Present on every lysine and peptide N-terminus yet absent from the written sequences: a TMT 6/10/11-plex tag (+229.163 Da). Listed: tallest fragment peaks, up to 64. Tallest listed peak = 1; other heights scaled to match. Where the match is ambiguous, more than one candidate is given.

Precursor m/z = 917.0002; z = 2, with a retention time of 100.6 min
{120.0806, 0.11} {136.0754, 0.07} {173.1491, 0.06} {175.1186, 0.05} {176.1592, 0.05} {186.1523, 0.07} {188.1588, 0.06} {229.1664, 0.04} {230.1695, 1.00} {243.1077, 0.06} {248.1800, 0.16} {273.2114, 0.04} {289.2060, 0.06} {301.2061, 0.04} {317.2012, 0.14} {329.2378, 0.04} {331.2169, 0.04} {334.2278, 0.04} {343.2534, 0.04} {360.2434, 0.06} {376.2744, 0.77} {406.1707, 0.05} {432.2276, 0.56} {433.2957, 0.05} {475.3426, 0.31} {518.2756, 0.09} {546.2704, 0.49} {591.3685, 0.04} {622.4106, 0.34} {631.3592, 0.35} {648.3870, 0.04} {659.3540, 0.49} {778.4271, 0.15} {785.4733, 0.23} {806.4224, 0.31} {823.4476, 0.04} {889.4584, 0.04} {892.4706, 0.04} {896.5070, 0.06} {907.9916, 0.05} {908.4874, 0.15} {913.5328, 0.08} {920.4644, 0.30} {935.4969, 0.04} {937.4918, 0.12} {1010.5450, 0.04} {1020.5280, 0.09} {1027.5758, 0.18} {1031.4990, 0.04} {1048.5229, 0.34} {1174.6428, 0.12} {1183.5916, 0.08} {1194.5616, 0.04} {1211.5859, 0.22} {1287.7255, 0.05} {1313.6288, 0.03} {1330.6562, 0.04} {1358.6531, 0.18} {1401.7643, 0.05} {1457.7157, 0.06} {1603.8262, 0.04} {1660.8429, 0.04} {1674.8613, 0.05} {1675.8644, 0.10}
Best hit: SDNLFNQYFVK
Match confidence: secure
Close rivals: none
Modified residues: only the fixed ones | Formula: C80[13C]8H131N17[15N]2O23 | Theoretical neutral mass: 1831.9874 Da | Error: -0.9 ppm | Matched intensity: 85% | Protein match: Acyl-coenzyme A diphosphatase FITM2 (Fitm2, Q9VRJ2) | Organism: Drosophila melanogaster | Observed mass: 1831.986 Da | Order taken from the database: none
Peak annotations: 230.1695 -> intact tag, 376.2744 -> y1, 432.2276 -> b2, 659.3540 -> b4, 546.2704 -> b3, 631.3592 -> a4, 1048.5229 -> b7, 622.4106 -> y3, 806.4224 -> b5, 475.3426 -> y2, 920.4644 -> b6, 785.4733 -> y4, 1211.5859 -> b8, 1027.5758 -> y6, 1358.6531 -> b9, 908.4874 -> parent-NH3++, 778.4271 -> a5, 317.2012 -> b1, 1174.6428 -> y7, 120.0806 -> immonium F, 1020.5280 -> a7, 518.2756 -> a3, 913.5328 -> y5, 1183.5916 -> a8, 136.0754 -> immonium Y, 243.1077 -> internal-NQ, 896.5070 -> y5-NH3, 1457.7157 -> b10, 289.2060 -> a1, 1401.7643 -> y9, 406.1707 -> internal-NQY, 1287.7255 -> y8, 907.9916 -> parent-H2O++, 1194.5616 -> b8-NH3, 1010.5450 -> y6-NH3, 1330.6562 -> a9, 1031.4990 -> b7-NH3, 892.4706 -> a6

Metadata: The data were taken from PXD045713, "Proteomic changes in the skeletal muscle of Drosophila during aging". The sample under study is from Drosophila melanogaster. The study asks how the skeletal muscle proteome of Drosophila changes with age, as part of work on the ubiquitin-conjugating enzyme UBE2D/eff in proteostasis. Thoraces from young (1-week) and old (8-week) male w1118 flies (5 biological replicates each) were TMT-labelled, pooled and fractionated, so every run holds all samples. Sample details: run type: fraction series; strain: w1118; material: thorax (skeletal muscle), male; mixed conditions: age 1 week and 8 weeks; fraction: 3. The peptides come from proteins digested with trypsin. Which instrument and fragmentation? Orbitrap Fusion and HCD.